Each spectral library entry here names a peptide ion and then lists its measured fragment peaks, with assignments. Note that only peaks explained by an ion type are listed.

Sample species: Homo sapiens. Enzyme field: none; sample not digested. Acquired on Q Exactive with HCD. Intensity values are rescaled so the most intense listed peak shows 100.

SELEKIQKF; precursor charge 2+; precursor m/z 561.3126
  84.045/14 <immonium E-H2O>
  84.081/15 <immonium K-NH3>
  86.097/100 <immonium L/I>
  101.071/9 <immonium Q>
  102.055/20 <immonium E>
  120.081/21 <immonium F>
  166.086/15 <y1>
  189.087/29 <a2>
  217.082/48 <b2>
  294.180/10 <y2>
  330.166/7 <b3>
  453.277/13 <y7++>
  552.303/10 <precursor-H2O++>
  552.800/12 <precursor-NH3++>
  663.419/8 <y5>
  700.390/6 <b6>
  792.461/11 <y6>
  828.447/10 <b7>
  905.546/16 <y7>
Match confidence: 0.99

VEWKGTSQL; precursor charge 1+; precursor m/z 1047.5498
  84.081/26 <immonium K-NH3>
  159.092/63 <immonium W>
  229.118/21 <b2>
  315.182/100 <internal-WK>
  415.196/45 <b3>
  444.224/6 <internal-EWK>
  473.250/6 <internal-WKGT>
  505.263/6 <y5>
  543.293/20 <b4>
  582.304/7 <b5-H2O>
  600.317/21 <b5>
  616.332/7 <y6-NH3>
  633.356/67 <y6>
  683.352/14 <b6-H2O>
  701.363/44 <b6>
  770.375/15 <b7-H2O>
  788.392/32 <b7>
  801.422/8 <y7-H2O>
  819.434/91 <y7>
  898.442/13 <b8-H2O>
  899.430/8 <b8-NH3>
  916.451/46 <b8>
  948.479/7 <y8>
  1029.535/43 <precursor-H2O>
  1030.526/30 <precursor-NH3>
Match confidence: 0.99

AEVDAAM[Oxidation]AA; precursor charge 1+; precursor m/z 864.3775
  72.082/7 <immonium V>
  173.092/5 <a2>
  201.087/30 <b2>
  219.080/94 <internal-AM[Oxidation]>
  244.129/5 <y3-CH4SO>
  258.109/25 <internal-DAA>
  286.141/12 <internal-VDA>
  290.117/57 <y3-H2O>
  300.154/22 <b3>
  308.127/100 <y3>
  315.165/7 <y4-CH4SO>
  357.178/15 <internal-VDAA>
  361.155/34 <y4-H2O>
  379.164/52 <y4>
  386.205/5 <y5-CH4SO>
  397.171/5 <b4-H2O>
  405.143/40 <internal-DAAM[Oxidation]>
  415.183/26 <b4>
  450.198/25 <y5>
  468.209/24 <b5-H2O>
  486.219/42 <b5>
  529.259/7 <a6>
  539.247/17 <b6-H2O>
  547.218/5 <y6-H2O>
  557.256/71 <b6>
  565.230/16 <y6>
  640.292/28 <b7-CH4SO>
  686.284/16 <b7-H2O>
  704.291/49 <b7>
  711.328/22 <b8-CH4SO>
  757.312/12 <b8-H2O>
  775.333/35 <b8>
  800.378/36 <precursor-CH4SO>
Match confidence: 0.99